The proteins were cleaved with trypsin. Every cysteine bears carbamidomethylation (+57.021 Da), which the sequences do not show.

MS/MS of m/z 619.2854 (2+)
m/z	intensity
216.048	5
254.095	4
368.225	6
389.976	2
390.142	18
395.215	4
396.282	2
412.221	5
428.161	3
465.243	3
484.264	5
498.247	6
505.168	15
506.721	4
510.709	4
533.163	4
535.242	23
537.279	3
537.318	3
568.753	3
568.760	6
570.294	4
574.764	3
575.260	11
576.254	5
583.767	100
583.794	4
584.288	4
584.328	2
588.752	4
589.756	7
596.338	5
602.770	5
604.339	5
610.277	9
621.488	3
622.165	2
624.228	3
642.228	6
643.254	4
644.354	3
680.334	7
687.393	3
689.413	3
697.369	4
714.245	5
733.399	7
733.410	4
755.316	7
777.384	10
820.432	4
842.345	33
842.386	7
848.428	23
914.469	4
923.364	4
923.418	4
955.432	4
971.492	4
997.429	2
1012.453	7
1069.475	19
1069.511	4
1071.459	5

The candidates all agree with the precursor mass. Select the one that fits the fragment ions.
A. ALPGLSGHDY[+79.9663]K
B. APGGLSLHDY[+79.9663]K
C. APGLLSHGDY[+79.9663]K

Answer: B
Matching b and y ions: 7 for A, 13 for B and 9 for C.

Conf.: 0.99
Ion assignments: y2 390.14, internal-PGGLS 412.22, b6-H2O 465.24, y3 505.17, y9^2 535.24, precursor-H3PO4^2 570.29, y10-H2O^2 574.76, y10-NH3^2 575.26, y10^2 583.77, b7 596.34, precursor-H2O^2 610.28, y4-H2O 624.23, y4 642.23, b8 733.40, y5 755.32, a9 820.43, y6 842.35, b9 848.43, y7 955.43, y8 1012.45, y9 1069.48